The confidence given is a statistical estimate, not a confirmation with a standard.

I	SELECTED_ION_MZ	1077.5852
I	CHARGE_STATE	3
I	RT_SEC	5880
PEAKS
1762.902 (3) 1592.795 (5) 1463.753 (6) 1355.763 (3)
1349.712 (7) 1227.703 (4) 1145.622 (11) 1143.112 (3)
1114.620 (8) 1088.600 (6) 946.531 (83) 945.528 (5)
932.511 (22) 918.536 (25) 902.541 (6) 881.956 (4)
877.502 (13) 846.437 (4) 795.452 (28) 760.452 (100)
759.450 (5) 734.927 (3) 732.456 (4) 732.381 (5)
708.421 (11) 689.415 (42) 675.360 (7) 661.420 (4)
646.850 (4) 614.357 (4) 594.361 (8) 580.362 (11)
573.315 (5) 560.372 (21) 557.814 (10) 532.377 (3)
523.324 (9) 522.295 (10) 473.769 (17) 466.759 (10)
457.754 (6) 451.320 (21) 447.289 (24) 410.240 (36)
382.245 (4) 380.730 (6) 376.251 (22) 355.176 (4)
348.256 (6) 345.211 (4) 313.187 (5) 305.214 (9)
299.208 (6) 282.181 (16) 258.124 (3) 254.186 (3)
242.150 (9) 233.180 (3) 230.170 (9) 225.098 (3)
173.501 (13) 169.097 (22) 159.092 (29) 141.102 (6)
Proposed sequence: (tmtpro)-AALEAWPALQIAVENGFGGVHSQEK(tmtpro)
Chance of being right: 0.99
Theoretical neutral mass: 3229.7381 Da
Bond coverage: 22 of 24
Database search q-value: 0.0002
Peak assignments: 141.102 (int. PA-CO), 159.092 (Imm-W), 169.097 (int. PA), 225.098 (int. HS), 242.150 (int. LQ), 258.124 (int. AW), 282.181 (int. PAL), 305.214 (intact tag), 313.187 (int. ALQ), 348.256 (a1), 355.176 (int. AWP), 376.251 (b1), 410.240 (int. PALQ), 447.289 (b2), 451.320 (y1), 457.754 (y5-H2O²⁺), 466.759 (y5²⁺), 523.324 (int. PALQI), 532.377 (a3), 560.372 (b3), 573.315 (y8²⁺), 580.362 (y2), 594.361 (int. PALQIA), 646.850 (y9²⁺), 661.420 (a4), 675.360 (y10²⁺), 689.415 (b4), 708.421 (y3), 732.381 (y11²⁺), 732.456 (a5), 760.452 (b5), 795.452 (y4), 846.437 (y13²⁺), 881.956 (y14²⁺), 918.536 (a6), 932.511 (y5), 946.531 (b6), 1088.600 (y7), 1114.620 (b8), 1143.112 (y19²⁺), 1145.622 (y8), 1227.703 (b9), 1349.712 (y10), 1355.763 (b10), 1463.753 (y11), 1592.795 (y12), 1762.902 (y14)

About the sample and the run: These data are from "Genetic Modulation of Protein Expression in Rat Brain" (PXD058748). Species: Rattus norvegicus. Whole brain lysed in urea, Lys-C and trypsin digestion, 11-plex or 16-plex TMT labelling, offline basic reversed-phase fractionation, acidic LC-MS/MS on Orbitrap Fusion. Recorded for this sample: material: whole brain. The peptides result from digestion with trypsin. Peptides were fragmented with HCD and the spectra were recorded on Orbitrap Fusion.